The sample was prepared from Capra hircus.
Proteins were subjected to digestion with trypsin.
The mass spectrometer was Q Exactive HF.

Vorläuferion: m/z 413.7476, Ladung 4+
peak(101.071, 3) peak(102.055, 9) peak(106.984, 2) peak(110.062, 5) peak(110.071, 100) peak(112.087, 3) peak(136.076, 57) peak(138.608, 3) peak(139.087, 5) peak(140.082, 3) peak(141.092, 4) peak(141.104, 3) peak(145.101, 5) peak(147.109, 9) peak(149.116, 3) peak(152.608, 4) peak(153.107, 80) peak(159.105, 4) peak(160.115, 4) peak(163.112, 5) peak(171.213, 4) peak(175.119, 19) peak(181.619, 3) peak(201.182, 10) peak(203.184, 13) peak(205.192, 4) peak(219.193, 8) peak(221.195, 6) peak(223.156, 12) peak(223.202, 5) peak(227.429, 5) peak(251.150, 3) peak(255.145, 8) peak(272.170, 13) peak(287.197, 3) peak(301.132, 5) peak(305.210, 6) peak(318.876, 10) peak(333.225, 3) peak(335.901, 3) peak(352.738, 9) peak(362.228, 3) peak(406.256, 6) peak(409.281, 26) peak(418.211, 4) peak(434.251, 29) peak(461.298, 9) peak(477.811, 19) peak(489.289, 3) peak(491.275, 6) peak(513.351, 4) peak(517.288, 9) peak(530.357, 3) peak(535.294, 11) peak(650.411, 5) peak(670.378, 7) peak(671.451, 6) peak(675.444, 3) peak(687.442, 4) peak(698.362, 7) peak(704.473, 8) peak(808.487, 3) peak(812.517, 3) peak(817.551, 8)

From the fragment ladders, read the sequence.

Precursor (4+) at m/z 413.7476: neutral mass 1650.961 Da.

Series: y; read from: C-terminus; start: water plus a proton (19.018):
y1 175.119: +156.101 = R
y2 272.170: +97.051 = P
y3 704.473: +432.303 = K(+304.21)
y4 817.551: +113.078 = L/I
Remainder from the last y ion to MH+: 834.42 = a stretch of undetermined residues

Series: b; read from: N-terminus; start: a proton (1.007):
b1 434.251: +433.244 = E with the terminal +304.21
b2 535.294: +101.043 = T
b3 698.362: +163.068 = Y

Between the cleavages of b 698.362 and y 817.551, by the precursor mass: 137.06 = H

The peptide assignment is [iTRAQ8plex]-ETYHIK[iTRAQ8plex]PR, for which the calculated mass is 1650.967 Da. The ladders do not distinguish L from I.

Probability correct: 0.99
Peaks accounted for: 175.119 [y1 +R] | 272.170 [y2 +P] | 704.473 [y3 +K[iTRAQ8plex]] | 352.738 [y3^2+] | 817.551 [y4 +I] | 409.281 [y4^2+] | 477.811 [y5^2+ +H] | 318.876 [y5^3+] | 434.251 [b1 +[iTRAQ8plex]-E] | 535.294 [b2 +T] | 698.362 [b3 +Y] | 418.211 [b4^2+ +H] | 255.145 [y2-NH3] | 687.442 [y3-NH3] | 517.288 [b2-H2O] | 406.256 [a1] | 670.378 [a3] | 223.156 [int(HI-CO)] | 251.150 [int(HI)] | 530.357 [int(K[iTRAQ8plex]P)] | 102.055 [imm(E)] | 110.071 [imm(H)] | 112.087 [imm(R-NH3)] | 136.076 [imm(Y)] | 305.210 [tag ion]